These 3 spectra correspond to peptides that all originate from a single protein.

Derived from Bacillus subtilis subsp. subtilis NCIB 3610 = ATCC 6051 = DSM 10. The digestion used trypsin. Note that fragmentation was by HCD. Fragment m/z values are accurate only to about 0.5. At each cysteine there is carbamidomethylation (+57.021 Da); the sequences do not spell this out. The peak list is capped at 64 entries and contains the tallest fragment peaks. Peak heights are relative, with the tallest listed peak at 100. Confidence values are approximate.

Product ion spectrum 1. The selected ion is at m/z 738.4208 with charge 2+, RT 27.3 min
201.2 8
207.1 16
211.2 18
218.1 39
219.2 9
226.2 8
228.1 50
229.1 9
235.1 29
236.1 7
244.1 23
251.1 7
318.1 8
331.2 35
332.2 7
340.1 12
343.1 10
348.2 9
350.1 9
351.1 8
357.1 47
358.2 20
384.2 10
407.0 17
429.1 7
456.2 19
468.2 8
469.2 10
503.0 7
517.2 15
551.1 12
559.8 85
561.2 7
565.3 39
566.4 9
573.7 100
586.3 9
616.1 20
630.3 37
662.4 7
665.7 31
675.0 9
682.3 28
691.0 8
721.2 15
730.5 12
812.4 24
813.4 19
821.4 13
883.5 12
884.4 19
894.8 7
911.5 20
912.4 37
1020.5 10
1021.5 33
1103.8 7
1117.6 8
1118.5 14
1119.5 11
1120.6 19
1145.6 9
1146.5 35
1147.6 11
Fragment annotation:
m/z 228.1: b2+
m/z 357.1: b3+
m/z 565.3: y5+
m/z 218.1: y2+
m/z 630.3: b11++
m/z 331.2: y3+
m/z 812.4: b7+
m/z 911.5: b8+
m/z 456.2: b4+
m/z 211.2: b2-NH3+
m/z 340.1: b3-NH3+
m/z 1020.5: y9+
m/z 566.4: y5+ isotope
m/z 1145.6: b10+
m/z 1117.6: a10+
m/z 468.2: y4+
m/z 201.2: y2-NH3+
Matches:
#1 INEVAERVPHLAK (0.99)

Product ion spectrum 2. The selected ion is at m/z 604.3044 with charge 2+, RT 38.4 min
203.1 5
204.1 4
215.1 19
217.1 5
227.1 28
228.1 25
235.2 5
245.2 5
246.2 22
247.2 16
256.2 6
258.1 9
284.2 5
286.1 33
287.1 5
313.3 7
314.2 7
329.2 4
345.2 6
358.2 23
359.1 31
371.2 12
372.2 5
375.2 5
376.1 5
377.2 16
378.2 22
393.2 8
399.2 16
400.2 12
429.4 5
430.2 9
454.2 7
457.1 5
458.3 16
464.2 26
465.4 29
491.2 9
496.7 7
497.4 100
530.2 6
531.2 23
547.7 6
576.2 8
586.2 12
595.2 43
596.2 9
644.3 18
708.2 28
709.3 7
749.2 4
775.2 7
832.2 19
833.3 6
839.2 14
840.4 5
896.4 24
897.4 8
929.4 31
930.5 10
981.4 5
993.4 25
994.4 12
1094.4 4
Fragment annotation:
m/z 497.4: y9++
m/z 708.2: y6+
m/z 464.2: y4+
m/z 993.4: y9+
m/z 896.4: y8+
m/z 215.1: b2+
m/z 839.2: y7+
m/z 994.4: y9+ isotope
m/z 897.4: y8+ isotope
m/z 393.2: y3+
m/z 709.3: y6+ isotope
m/z 547.7: y10++
m/z 840.4: y7+ isotope
m/z 375.2: y3-H2O+
m/z 284.2: a3+
m/z 1094.4: y10+
Matches:
#1 ITPGMLMAAM[Oxidation]R (0.95)

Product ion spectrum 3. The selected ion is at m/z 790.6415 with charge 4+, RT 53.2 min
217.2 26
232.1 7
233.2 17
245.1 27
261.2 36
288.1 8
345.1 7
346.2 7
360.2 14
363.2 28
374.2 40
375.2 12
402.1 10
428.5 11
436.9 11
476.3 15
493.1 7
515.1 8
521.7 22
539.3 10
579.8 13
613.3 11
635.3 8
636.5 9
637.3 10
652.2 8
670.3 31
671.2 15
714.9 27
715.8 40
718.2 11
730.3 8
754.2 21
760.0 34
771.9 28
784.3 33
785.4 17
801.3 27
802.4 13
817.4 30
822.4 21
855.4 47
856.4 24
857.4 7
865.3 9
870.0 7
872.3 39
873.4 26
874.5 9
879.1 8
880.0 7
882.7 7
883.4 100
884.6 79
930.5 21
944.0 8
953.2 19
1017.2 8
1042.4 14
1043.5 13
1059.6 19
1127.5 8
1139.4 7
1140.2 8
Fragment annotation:
m/z 883.4: b9+
m/z 855.4: y8-NH3+ or a9+
m/z 872.3: y8+
m/z 784.3: b8+
m/z 670.3: y6+ or b6+
m/z 771.9: y15++
m/z 363.2: y3+
m/z 714.9: y14++
m/z 801.3: y7+
m/z 873.4: y8+ isotope
m/z 521.7: y10++
m/z 1059.6: b20++
m/z 785.4: b8+ isotope
m/z 476.3: y4+
m/z 1042.4: y10+
m/z 802.4: y7+ isotope
m/z 436.9: y8++
m/z 613.3: y5+
m/z 865.3: b9-H2O+
m/z 1017.2: y19++
m/z 635.3: y18+++
m/z 879.1: y17++
m/z 1127.5: b11+
m/z 288.1: y2-H2O+
m/z 345.1: y3-H2O+
m/z 870.0: y17-H2O++
m/z 493.1: y9++
Matches:
#1 EAIREAGGVPFEFNTIGVDDGIAMGHIGMR (0.99)

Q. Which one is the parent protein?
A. Dihydroxy-acid dehydratase (ilvD, P51785).

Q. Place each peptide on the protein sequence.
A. EAIREAGGVPFEFNTIGVDDGIAMGHIGMR (62-91), ITPGMLMAAMR (125-135), INEVAERVPHLAK (294-306).

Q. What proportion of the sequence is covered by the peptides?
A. The covered part amounts to 54 of 558 residues (10%).